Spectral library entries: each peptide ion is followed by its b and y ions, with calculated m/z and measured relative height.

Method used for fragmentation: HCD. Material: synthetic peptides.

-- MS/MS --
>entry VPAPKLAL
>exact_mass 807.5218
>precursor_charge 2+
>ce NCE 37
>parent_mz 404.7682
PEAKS
132.102=336 [y_1]
197.128=195 [b_2]
203.139=184 [y_2]
271.189=109 [y_5++]
316.223=72 [y_3]
355.234=105 [y_7++]
444.318=229 [y_4]
541.371=999 [y_5]
612.408=336 [y_6]
709.461=41 [y_7]

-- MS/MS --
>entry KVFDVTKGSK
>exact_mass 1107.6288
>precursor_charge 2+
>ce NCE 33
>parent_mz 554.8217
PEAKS
147.113=547 [y_1]
228.171=143 [b_2]
234.145=109 [y_2]
291.166=176 [y_3]
375.239=38 [b_3]
419.261=135 [y_4]
441.240=51 [y_8++]
490.266=69 [b_4]
490.774=59 [y_9++]
520.309=213 [y_5]
589.334=84 [b_5]
619.377=232 [y_6]
690.382=47 [b_6]
734.404=272 [y_7]
881.473=999 [y_8]
980.541=423 [y_9]

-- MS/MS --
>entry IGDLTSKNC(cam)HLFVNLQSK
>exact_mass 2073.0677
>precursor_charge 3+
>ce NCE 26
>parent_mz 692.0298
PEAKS
147.113=175 [y_1]
171.113=174 [b_2]
234.145=250 [y_2]
286.140=545 [b_3]
362.203=61 [y_3]
474.779=46 [y_8++]
475.287=56 [y_4]
543.309=122 [y_9++]
563.769=476 [b_10++]
589.330=170 [y_5]
620.311=492 [b_11++]
680.346=278 [y_11++]
688.399=334 [y_6]
693.845=248 [b_12++]
743.380=126 [b_13++]
744.393=178 [y_12++]
787.909=450 [y_13++]
800.401=212 [b_14++]
835.467=843 [y_7]
838.433=999 [y_14++]
856.943=57 [b_15++]
894.975=177 [y_15++]
920.972=184 [b_16++]
948.551=294 [y_8]
952.488=318 [y_16++]
964.488=70 [b_17++]
980.999=537 [y_17++]
989.472=69 [b_9]
1126.531=62 [b_10]

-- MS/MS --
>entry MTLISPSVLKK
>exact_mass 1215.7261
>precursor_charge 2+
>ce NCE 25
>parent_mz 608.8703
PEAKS
147.113=76 [y_1]
233.095=268 [b_2]
275.208=52 [y_2]
346.180=309 [b_3]
379.742=43 [y_7++]
388.292=30 [y_3]
436.284=38 [y_8++]
459.264=150 [b_4]
492.826=482 [y_9++]
543.350=268 [y_10++]
546.296=77 [b_5]
574.392=11 [y_5]
671.445=358 [y_6]
758.477=999 [y_7]
829.449=8 [b_8]
871.561=579 [y_8]
942.533=24 [b_9]
984.645=437 [y_9]
1085.693=119 [y_10]

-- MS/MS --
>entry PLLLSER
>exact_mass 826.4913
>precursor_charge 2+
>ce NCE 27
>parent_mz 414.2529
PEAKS
175.119=69 [y_1]
211.144=391 [b_2]
304.162=14 [y_2]
324.228=108 [b_3]
365.727=3 [y_6++]
391.194=153 [y_3]
437.312=12 [b_4]
504.278=372 [y_4]
524.344=3 [b_5]
617.362=999 [y_5]
730.446=425 [y_6]

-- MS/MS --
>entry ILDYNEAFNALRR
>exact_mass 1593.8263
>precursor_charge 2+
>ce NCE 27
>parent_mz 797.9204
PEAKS
175.119=144 [y_1]
227.175=43 [b_2]
331.220=11 [y_2]
342.202=67 [b_3]
424.248=63 [y_7++]
515.341=17 [y_4]
545.791=25 [y_9++]
619.309=19 [b_5]
627.323=999 [y_10++]
629.384=16 [y_5]
684.836=104 [y_11++]
741.378=52 [y_12++]
748.351=22 [b_6]
847.490=62 [y_7]
1090.575=19 [y_9]
1368.666=15 [y_11]
1420.722=75 [b_12]

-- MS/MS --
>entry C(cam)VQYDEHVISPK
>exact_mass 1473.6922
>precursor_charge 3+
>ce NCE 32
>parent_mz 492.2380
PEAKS
147.113=758 [y_1]
244.166=999 [y_2]
260.106=316 [b_2]
331.198=565 [y_3]
388.165=76 [b_3]
405.229=107 [y_7++]
444.282=198 [y_4]
462.743=63 [y_8++]
466.682=83 [b_7++]
543.350=292 [y_5]
544.275=395 [y_9++]
608.304=93 [y_10++]
680.409=110 [y_6]
924.479=246 [y_8]
1087.542=97 [y_9]